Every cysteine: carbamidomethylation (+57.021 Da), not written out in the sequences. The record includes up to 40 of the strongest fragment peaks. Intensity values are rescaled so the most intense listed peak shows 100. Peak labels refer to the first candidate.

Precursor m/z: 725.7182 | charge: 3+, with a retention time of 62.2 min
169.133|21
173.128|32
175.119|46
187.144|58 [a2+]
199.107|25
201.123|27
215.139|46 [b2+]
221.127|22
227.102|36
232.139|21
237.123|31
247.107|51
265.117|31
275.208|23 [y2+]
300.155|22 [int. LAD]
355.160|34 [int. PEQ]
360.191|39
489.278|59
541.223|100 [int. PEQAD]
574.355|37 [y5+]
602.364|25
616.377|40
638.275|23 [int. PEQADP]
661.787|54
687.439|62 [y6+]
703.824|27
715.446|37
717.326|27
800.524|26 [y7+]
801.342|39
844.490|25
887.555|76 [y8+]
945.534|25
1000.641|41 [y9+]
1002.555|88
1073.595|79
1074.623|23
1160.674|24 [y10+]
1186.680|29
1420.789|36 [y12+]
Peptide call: LTPEQADPYCLSILADLKK (0.99)
Mods: only the fixed ones | Calculated monoisotopic mass: 2174.1293 Da | Error: +1.6 ppm | Bond coverage: 9 of 18 | Source protein: proline--tRNA ligase (PTTT1_LOCUS33658, A0A8J9SD22) | Species: Phaeodactylum tricornutum | Measured neutral mass: 2174.133 Da

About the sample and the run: Source organism: Phaeodactylum tricornutum. Digestion: trypsin. MS used: Q Exactive Plus.